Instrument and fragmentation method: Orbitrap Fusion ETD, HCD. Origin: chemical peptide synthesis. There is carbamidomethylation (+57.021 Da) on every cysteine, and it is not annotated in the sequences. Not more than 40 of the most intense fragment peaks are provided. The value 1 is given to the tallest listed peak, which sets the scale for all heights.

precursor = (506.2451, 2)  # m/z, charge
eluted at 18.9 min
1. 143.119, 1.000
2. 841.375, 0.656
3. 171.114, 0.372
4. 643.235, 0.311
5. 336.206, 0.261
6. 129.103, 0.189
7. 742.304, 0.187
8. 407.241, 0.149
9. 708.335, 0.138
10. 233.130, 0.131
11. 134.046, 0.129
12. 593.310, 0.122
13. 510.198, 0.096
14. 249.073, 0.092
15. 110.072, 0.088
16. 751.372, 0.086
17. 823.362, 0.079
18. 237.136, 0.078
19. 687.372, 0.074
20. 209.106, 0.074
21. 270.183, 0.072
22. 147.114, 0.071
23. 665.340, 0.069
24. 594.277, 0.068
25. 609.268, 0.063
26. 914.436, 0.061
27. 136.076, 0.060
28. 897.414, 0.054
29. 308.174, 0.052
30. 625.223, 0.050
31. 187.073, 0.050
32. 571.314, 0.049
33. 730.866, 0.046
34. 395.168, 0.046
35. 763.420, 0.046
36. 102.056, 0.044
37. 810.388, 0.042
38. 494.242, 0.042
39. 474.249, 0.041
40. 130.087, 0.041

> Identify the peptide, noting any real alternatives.
AVVVHAGEDD (high)

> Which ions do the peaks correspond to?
{"134.046": "y1", "249.073": "y2", "643.235": "y6", "742.304": "y7", "841.375": "y8", "171.114": "b2", "270.183": "b3", "763.420": "b8", "625.223": "y6-18", "823.362": "y8-18", "143.119": "a2", "187.073": "internal GE", "209.106": "internal HA", "237.136": "internal VH", "308.174": "internal VHA", "336.206": "internal VVH", "395.168": "internal HAGE", "407.241": "internal VVHA", "102.056": "imm E", "110.072": "imm H"}

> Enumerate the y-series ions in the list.
y1, y2, y6, y7 and y8.